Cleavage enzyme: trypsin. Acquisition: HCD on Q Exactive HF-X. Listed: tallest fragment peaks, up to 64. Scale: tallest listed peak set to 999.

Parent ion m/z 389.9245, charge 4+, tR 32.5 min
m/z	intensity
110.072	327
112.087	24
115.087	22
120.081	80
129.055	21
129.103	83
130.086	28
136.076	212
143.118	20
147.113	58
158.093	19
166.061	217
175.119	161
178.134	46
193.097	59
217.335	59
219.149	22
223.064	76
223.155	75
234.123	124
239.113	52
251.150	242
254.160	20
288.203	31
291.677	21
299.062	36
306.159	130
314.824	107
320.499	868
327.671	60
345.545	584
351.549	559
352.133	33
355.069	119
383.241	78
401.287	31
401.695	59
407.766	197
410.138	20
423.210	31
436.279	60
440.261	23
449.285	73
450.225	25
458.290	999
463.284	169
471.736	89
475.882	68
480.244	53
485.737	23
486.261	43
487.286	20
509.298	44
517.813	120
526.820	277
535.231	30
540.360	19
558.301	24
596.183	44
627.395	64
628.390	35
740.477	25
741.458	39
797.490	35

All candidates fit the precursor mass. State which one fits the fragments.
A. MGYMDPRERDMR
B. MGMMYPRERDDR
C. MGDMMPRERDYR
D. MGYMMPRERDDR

MGYMDPRERDMR, listed as A. b and y ions that find a matching peak: 7 for A, 2 for B, 2 for C and 3 for D.

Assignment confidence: high
Matched peaks: 112.087 is Imm-R-NH3, 136.076 is Imm-Y, 158.093 is y_1-NH3, 175.119 is y_1, 193.097 is y_4^3+, 306.159 is y_2, 320.499 is y_7^3+, 352.133 is b_3, 410.138 is internal YMD, 423.210 is y_6-NH3^2+, 471.736 is y_7-NH3^2+, 475.882 is y_11^3+, 480.244 is y_7^2+